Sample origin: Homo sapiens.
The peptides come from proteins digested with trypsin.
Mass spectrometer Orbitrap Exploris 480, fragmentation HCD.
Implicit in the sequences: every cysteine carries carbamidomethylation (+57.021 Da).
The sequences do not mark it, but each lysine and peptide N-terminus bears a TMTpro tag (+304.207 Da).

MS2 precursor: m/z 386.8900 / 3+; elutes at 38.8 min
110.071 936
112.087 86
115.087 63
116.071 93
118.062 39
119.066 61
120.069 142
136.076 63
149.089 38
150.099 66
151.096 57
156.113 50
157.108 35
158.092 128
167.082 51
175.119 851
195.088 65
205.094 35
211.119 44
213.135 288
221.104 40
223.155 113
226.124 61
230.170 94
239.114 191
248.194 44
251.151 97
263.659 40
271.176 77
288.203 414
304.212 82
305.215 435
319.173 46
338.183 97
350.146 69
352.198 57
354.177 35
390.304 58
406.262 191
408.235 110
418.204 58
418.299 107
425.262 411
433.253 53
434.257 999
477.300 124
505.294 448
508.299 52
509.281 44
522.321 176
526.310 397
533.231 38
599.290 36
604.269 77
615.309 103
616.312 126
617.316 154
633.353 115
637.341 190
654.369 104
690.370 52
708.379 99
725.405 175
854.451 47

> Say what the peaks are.
y1 175.119, y2 288.203, y3 425.262, y3^2 213.135, y4 526.310, y4^2 263.659, y5 654.369, y6 725.405, b1 434.257, b2 505.294, b3 633.353, y1-18 157.108, y1-17 158.092, y2-17 271.176, y3-17 408.235, y4-18 508.299, y4-17 509.281, y5-17 637.341, y5-17^2 319.173, y6-17 708.379, a1 406.262, a2 477.300, internal TH-28 211.119, internal TH-18 221.104, internal HI-28 223.155, internal TH 239.114, internal HI 251.151, internal THI 352.198, immonium H 110.071, immonium R-17 112.087, tag ion 305.215

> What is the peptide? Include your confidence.
#1 EAQTHIR | 99%